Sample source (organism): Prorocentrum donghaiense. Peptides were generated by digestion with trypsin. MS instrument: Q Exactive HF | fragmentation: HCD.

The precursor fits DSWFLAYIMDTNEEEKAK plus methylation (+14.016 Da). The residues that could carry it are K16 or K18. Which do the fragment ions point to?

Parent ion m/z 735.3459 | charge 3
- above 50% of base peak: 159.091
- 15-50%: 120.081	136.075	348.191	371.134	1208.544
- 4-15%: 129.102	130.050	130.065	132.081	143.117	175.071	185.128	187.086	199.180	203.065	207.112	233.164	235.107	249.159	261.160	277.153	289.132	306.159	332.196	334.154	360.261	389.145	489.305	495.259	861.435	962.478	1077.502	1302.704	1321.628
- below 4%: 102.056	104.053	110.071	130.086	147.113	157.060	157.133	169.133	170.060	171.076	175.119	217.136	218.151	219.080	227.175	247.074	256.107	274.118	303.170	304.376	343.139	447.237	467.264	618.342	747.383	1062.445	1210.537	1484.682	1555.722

y1 at 147.113 and y2 at 218.151 can be explained by K16 but not by K18. The answer is K16, corresponding to DSWFLAYIMDTNEEEK(me)AK.

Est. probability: 85%
Peak identities:
immonium E 102.056
immonium M 104.053
immonium F 120.081
y1-H2O 129.102
y1-NH3 130.086
immonium Y 136.075
y1 147.113
internal LA-CO 157.133
immonium W 159.091
a2 175.071
internal LA 185.128
b2 203.065
internal AY-CO 207.112
y2 218.151
internal MD-CO 219.080
internal FL-CO 233.164
internal AY 235.107
internal MD 247.074
internal YI-CO 249.159
internal SW-H2O 256.107
internal FL 261.160
internal SW 274.118
internal YI 277.153
internal WF-CO 306.159
internal FLA 332.196
internal WF 334.154
internal LAY 348.191
y3 360.261
b3-H2O 371.134
b3 389.145
internal WFL 447.237
y4 489.305
internal FLAY 495.259
y5 618.342
y6 747.383
y7 861.435
y8 962.478
y9 1077.502
y10 1208.544
y11 1321.628
y12 1484.682
y13 1555.722